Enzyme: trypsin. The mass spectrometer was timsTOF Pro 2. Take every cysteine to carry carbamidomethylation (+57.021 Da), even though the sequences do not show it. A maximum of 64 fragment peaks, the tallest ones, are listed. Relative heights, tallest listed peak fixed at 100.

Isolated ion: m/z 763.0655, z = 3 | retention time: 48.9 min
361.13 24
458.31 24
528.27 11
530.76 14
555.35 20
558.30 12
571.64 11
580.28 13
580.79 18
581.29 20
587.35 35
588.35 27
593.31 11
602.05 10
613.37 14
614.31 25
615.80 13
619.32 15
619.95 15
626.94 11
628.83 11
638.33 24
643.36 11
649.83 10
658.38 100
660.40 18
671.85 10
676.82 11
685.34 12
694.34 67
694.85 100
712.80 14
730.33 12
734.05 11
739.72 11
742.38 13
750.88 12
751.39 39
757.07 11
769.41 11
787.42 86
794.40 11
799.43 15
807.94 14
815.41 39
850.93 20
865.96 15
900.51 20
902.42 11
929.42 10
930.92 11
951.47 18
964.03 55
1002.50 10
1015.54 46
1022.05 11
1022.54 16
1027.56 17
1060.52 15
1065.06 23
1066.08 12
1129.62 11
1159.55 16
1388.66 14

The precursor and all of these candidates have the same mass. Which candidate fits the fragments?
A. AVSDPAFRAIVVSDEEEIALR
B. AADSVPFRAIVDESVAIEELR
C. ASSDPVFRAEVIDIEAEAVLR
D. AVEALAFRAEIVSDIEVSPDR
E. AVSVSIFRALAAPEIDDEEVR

Choose C, ASSDPVFRAEVIDIEAEAVLR. Number of matched b and y ions: 2 for A, 2 for B, 18 for C, 0 for D and 1 for E.

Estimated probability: 99%
Peak labels: 658.38: y6; 694.85: b13++ iso1; 787.42: y7; 694.34: b13++; 964.03: y17++; 1015.54: y9; 815.41: b15++; 587.35: y5; 361.13: b4; 458.31: y4; 1065.06: y19++; 900.51: y8; 850.93: b16++; 580.79: b11++ iso1; 1159.55: b11; 865.96: y15++; 1060.52: b10; 530.76: b10++; 742.38: b14-NH3++; 580.28: b11++; 685.34: b13-H2O++; 750.88: b14++; 769.41: y7-H2O; 757.07: p-H2O+++